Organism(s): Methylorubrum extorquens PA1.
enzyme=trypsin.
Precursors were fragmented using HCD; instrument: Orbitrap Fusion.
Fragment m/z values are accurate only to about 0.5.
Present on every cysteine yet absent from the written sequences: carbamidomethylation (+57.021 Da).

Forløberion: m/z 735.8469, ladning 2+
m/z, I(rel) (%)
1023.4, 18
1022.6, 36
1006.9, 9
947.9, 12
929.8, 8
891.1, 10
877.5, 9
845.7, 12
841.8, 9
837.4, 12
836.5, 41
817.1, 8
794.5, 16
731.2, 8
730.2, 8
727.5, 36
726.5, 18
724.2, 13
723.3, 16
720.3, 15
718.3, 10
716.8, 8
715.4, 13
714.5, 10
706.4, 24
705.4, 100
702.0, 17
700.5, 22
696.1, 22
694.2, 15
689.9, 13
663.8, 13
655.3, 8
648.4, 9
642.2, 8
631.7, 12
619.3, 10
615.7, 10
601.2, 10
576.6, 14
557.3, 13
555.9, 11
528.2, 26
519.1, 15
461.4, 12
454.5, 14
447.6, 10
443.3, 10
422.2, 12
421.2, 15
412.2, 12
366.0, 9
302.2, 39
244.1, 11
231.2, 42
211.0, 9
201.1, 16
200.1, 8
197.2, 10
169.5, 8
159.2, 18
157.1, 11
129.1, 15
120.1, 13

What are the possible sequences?
1. TEAFWMPFTANR (very strong, 99%)

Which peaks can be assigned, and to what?
  120.1 imm(F)
  157.1 y_1-H2O
  159.2 imm(W)
  231.2 b_2
  302.2 b_3
  421.2 a_4
  443.3 y_4-H2O
  461.4 y_4
  705.4 y_6
  706.4 y_6+i
  836.5 y_7
  837.4 y_7+i
  1022.6 y_8
  1023.4 y_8+i

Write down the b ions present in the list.
b2 and b3.

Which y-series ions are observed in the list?
y4, y6, y7 and y8.

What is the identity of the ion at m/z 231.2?
mz=231.2; ion=b_2; description=the first 2 residues (TE), charge 1+